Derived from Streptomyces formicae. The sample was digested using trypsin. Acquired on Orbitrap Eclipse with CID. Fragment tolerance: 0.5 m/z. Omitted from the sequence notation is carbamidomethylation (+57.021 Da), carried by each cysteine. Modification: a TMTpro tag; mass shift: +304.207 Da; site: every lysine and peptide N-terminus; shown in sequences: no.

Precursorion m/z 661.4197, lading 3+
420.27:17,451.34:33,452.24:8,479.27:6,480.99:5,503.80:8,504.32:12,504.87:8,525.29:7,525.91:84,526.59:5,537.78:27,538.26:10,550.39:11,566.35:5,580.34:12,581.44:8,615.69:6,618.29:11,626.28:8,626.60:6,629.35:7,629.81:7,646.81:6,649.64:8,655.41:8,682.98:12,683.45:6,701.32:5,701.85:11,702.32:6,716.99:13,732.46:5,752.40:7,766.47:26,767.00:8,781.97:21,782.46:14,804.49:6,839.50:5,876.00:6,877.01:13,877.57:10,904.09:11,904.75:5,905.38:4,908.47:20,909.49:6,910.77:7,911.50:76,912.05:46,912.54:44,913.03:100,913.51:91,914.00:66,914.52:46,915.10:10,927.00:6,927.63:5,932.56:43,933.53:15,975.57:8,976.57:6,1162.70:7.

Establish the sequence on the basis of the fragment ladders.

A precursor at m/z 661.4197 with charge 3+ means a neutral mass of 1981.237 Da.

y-ion ladder, read starting at the C-terminus, from H2O plus a proton (19.018):
y1 451.34: +432.32 = K(+304.21)
y2 550.39: +99.05 = V
y 932.56: +382.17 = an unassigned stretch
Subtract the last y ion from the whole peptide (MH+): 1049.68 = an unassigned stretch

b ladder, starting at 1.007 for a proton, read from the N-terminus:
b1 420.27: +419.26 = D with the terminal +304.21
b3 618.29: +198.02 = possibly P + T, or V + V (order not shown)

Given the precursor mass, the b ion at 618.29 and the y ion at 932.56 break bonds that are 432.40 apart: K(+304.21)

These steps get as far as D<gap 198.02>K<gap 382.17>VK, leaving the gaps open.

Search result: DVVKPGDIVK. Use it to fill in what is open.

VV accounts for the 198.02 gap (calc. 198.137).
PGDI accounts for the 382.17 gap (calc. 382.185).
Whole peptide: calculated 1981.239 Da, measured 1981.237.

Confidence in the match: confident
Identified fragments:
- y1, 451.34
- y2, 550.39
- y6, 932.56
- y7^2, 682.98
- y8^2, 732.46
- y9^2, 781.97
- b1, 420.27
- b3, 618.29
- b4^2, 525.91
- b8^2, 716.99
- b9^2, 766.47
- y1 iso1, 452.24
- y6 iso1, 933.53